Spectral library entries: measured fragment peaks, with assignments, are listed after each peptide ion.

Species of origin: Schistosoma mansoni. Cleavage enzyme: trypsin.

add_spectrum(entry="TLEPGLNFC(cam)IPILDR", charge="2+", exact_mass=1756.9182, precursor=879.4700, MZ=[124.671, 128.163, 129.102, 133.043, 136.076, 137.154, 141.102, 143.118, 151.285, 155.082, 158.093, 165.102, 165.219, 169.133, 175.119, 183.149, 187.144, 187.153, 199.180, 201.124, 209.093, 211.144, 215.139, 227.176, 228.135, 239.114, 242.150, 268.166, 276.065, 290.146, 303.527, 317.176, 326.170, 337.186, 341.219, 344.183, 351.203, 365.181, 382.208, 392.571, 392.598, 403.231, 422.148, 431.890, 455.305, 484.255, 501.280, 529.276, 532.184, 608.259, 613.367, 640.308, 656.372, 665.905, 726.451, 802.390, 812.500, 838.386, 840.419, 886.481, 1033.549, 1147.590, 1150.641, 1259.193, 1260.672, 1317.694, 1414.751, 1570.248, 1570.509], h=[2, 2, 6, 6, 16, 3, 2, 9, 2, 24, 2, 3, 2, 3, 28, 4, 53, 1, 2, 2, 2, 2, 26, 2, 3, 4, 3, 13, 3, 3, 2, 4, 3, 3, 2, 2, 9, 4, 10, 4, 6, 5, 3, 2, 3, 5, 5, 19, 3, 3, 100, 4, 5, 3, 16, 4, 8, 4, 20, 51, 66, 49, 5, 5, 7, 14, 77, 20, 24], ion=["", "", "", "imm. C(cam)", "", "", "", "", "", "internal-PG", "y1-NH3", "", "", "", "y1", "internal-IP-CO", "a2", "", "internal-IL-CO", "", "", "internal-IP", "b2", "internal-IL", "internal-LN", "", "", "internal-PGL", "", "y2", "", "", "b3-H2O", "", "", "b3", "", "", "internal-PGLN", "", "", "y3", "internal-NFC(cam)", "", "", "", "", "internal-PGLNF", "", "", "y5", "", "", "", "y6", "", "", "", "", "y7", "y8", "y9", "", "", "y10", "y11", "y12", "", ""])
ID confidence: 99%

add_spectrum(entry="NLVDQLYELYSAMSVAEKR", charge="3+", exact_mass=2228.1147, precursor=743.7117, MZ=[155.116, 171.113, 174.182, 175.119, 183.113, 197.128, 200.140, 200.249, 207.102, 215.103, 228.135, 244.093, 245.163, 268.166, 277.156, 293.114, 295.937, 299.062, 303.214, 303.503, 321.744, 326.968, 327.203, 343.162, 347.116, 357.176, 369.098, 385.063, 391.920, 400.266, 406.197, 437.939, 503.291, 529.441, 534.410, 599.116, 630.258, 637.240, 664.853, 689.394, 697.998, 820.432, 842.482, 891.469, 946.540, 978.503, 1041.564, 1141.565, 1192.608, 1254.650, 1383.693, 1546.745, 1567.534, 1567.797, 2267.011], h=[7, 3, 6, 19, 24, 3, 93, 3, 4, 5, 37, 27, 4, 4, 5, 4, 3, 3, 8, 8, 4, 4, 21, 16, 65, 10, 22, 10, 22, 14, 6, 4, 6, 6, 4, 6, 5, 5, 5, 31, 5, 9, 7, 27, 6, 79, 10, 100, 7, 40, 59, 36, 44, 23, 12], ion=["", "internal-VA", "", "y1", "", "", "a2", "", "", "internal-VD", "b2", "internal-DQ", "", "", "internal-LY", "internal-YE", "", "", "y2", "", "", "", "b3", "internal-VDQ", "", "internal-DQL", "", "", "", "", "internal-LYE", "", "y4", "", "", "", "", "", "", "y6", "", "y7", "", "y8", "", "y9", "", "y10", "", "y11", "y12", "y13", "", "", ""])
ID confidence: 99%

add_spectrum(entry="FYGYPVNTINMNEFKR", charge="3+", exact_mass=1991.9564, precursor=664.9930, MZ=[137.079, 146.064, 147.113, 155.081, 159.092, 165.101, 169.134, 171.113, 173.128, 174.058, 175.119, 183.149, 183.194, 186.124, 188.103, 193.097, 197.128, 198.087, 200.205, 201.124, 211.143, 216.098, 221.092, 225.123, 229.118, 229.336, 242.150, 260.197, 273.181, 279.461, 283.144, 286.140, 286.187, 288.203, 288.291, 311.139, 311.170, 318.145, 326.172, 339.204, 368.159, 385.208, 385.254, 392.971, 394.209, 412.219, 415.388, 450.283, 503.229, 507.292, 571.345, 579.324, 693.369, 695.419, 725.355, 821.406, 822.407, 824.404, 830.424, 851.977, 921.425, 925.944, 938.450, 944.507, 973.496, 1051.532, 1081.634, 1086.573, 1135.570, 1152.580, 1172.514, 1249.596, 1266.625, 1365.691, 1462.736, 1472.981, 1571.751, 1572.025, 1649.029], h=[10, 3, 11, 3, 7, 2, 42, 2, 4, 4, 28, 8, 2, 3, 4, 12, 22, 2, 4, 7, 4, 2, 4, 2, 4, 3, 16, 3, 3, 3, 100, 11, 3, 6, 2, 31, 16, 5, 2, 6, 30, 2, 2, 8, 11, 13, 3, 3, 6, 3, 11, 7, 9, 3, 3, 6, 12, 18, 4, 4, 11, 4, 94, 6, 10, 30, 5, 32, 4, 37, 4, 15, 77, 6, 17, 5, 10, 19, 5], ion=["", "", "", "", "", "", "internal-PV-CO", "", "", "", "y1", "", "", "", "internal-NT-CO", "internal-YG-CO", "internal-PV", "internal-NT-H2O", "", "", "", "internal-NT", "internal-YG", "", "", "", "", "", "", "", "a2", "", "y2-NH3", "", "", "b2", "internal-PVN", "internal-GYP", "", "", "b3", "", "", "", "", "internal-PVNT", "", "y3", "", "", "", "y4", "y5", "", "", "", "", "y6", "", "", "y7-NH3", "", "y7", "", "", "y8", "", "", "", "y9", "", "y10-NH3", "y10", "y11", "y12", "", "", "", ""])
ID confidence: 99%

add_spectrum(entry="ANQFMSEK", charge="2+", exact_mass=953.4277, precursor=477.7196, MZ=[70.065, 72.082, 74.061, 84.045, 84.082, 86.097, 87.056, 88.989, 101.071, 102.056, 104.053, 110.072, 120.081, 129.066, 129.102, 130.087, 136.076, 141.066, 141.103, 143.118, 147.104, 147.113, 157.097, 159.113, 169.061, 173.129, 175.119, 183.076, 186.088, 187.070, 187.144, 201.123, 202.157, 204.135, 207.963, 212.102, 215.139, 219.113, 223.109, 233.165, 234.144, 238.282, 240.136, 258.146, 260.197, 276.154, 276.170, 294.183, 297.119, 299.577, 315.178, 318.094, 360.475, 363.188, 399.167, 401.379, 401.407, 401.442, 401.474, 401.511, 401.656, 494.230, 602.364, 605.242, 641.297, 706.518, 820.180], h=[42, 23, 14, 18, 43, 100, 6, 5, 25, 12, 19, 30, 35, 7, 55, 19, 23, 14, 4, 5, 6, 49, 3, 5, 5, 4, 23, 4, 6, 3, 14, 4, 3, 4, 3, 3, 4, 10, 5, 4, 4, 4, 4, 6, 17, 5, 4, 19, 4, 4, 15, 4, 4, 24, 13, 7, 5, 5, 9, 10, 5, 23, 6, 6, 28, 7, 8], ion=["", "", "", "imm. E-H2O", "imm. K-NH3", "", "imm. N", "", "imm. Q", "imm. E", "imm. M", "", "imm. F", "", "y1-H2O", "y1-NH3", "", "", "", "", "", "y1", "", "", "b2-NH3", "", "", "", "b2", "", "", "", "", "", "", "", "", "", "", "", "", "", "", "y2-H2O", "", "y2", "", "", "b3-NH3", "", "", "", "", "y3", "", "", "", "", "", "", "", "y4", "", "", "y5", "", ""])
ID confidence: 99%

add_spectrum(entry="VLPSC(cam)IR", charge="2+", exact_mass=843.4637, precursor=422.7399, MZ=[60.045, 70.066, 72.082, 74.061, 80.550, 84.045, 84.081, 86.097, 87.056, 88.040, 97.237, 97.241, 97.245, 97.250, 102.056, 104.054, 110.072, 115.087, 120.081, 129.103, 130.087, 133.043, 136.076, 141.066, 141.102, 143.118, 147.113, 155.082, 158.093, 159.077, 169.097, 173.092, 173.129, 175.119, 177.103, 181.098, 183.113, 185.093, 185.165, 186.124, 187.072, 187.108, 197.129, 199.180, 201.087, 201.124, 204.134, 213.160, 215.104, 215.139, 217.098, 229.119, 231.098, 235.108, 242.187, 245.094, 246.157, 249.161, 262.119, 263.104, 269.125, 271.177, 280.112, 288.203, 313.188, 319.163, 345.123, 373.191, 375.201, 377.145, 383.215, 385.258, 402.248, 447.257, 448.233, 473.285, 488.217, 488.284, 496.298, 535.266, 547.300, 575.308, 586.368, 602.330, 609.338, 611.301, 614.310, 614.401, 616.382, 617.310, 627.346, 632.319, 642.358, 659.364, 691.346], h=[2, 35, 100, 2, 1, 6, 11, 62, 8, 2, 2, 3, 3, 1, 6, 3, 9, 2, 18, 12, 4, 3, 12, 3, 1, 8, 5, 3, 2, 3, 4, 3, 2, 15, 3, 3, 5, 2, 25, 5, 2, 5, 3, 5, 2, 6, 4, 5, 3, 3, 3, 2, 1, 15, 2, 4, 1, 2, 8, 7, 1, 1, 2, 6, 3, 1, 1, 1, 3, 6, 9, 2, 2, 2, 5, 4, 1, 1, 6, 29, 1, 2, 2, 1, 1, 1, 3, 1, 3, 2, 10, 58, 1, 4, 6], ion=["imm. S", "imm. P", "imm. V", "", "", "", "", "imm. L/I", "", "", "", "", "", "", "", "", "", "", "", "", "", "imm. C(cam)", "", "", "", "", "", "", "y1-NH3", "", "", "", "", "y1", "", "", "", "internal-PS", "a2", "", "", "", "", "", "", "", "", "b2", "", "", "", "", "", "", "", "", "", "", "", "", "", "y2-NH3", "", "y2", "", "", "internal-PSC(cam)", "", "", "", "", "", "", "", "y3", "", "", "", "", "y4", "", "", "", "", "", "", "y5-H2O", "", "", "", "", "y5", "", "", ""])
ID confidence: 98%